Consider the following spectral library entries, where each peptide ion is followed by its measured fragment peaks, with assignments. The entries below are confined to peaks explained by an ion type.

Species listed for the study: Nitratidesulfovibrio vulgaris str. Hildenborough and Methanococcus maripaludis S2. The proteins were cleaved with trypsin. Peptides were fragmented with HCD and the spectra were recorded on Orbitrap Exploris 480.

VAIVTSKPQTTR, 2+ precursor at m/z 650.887
171.113	24	b2
175.120	12	y1
185.166	11	int(IV-CO)
213.161	17	int(IV)
284.198	46	b3
459.757	21	y8++
505.269	12	y4
509.290	32	y9++
565.833	32	y10++
601.352	26	y11++
602.327	69	y5
730.420	15	y6
817.456	42	y7
918.504	100	y8
1017.571	50	y9
1130.655	11	y10
P(correct): 99%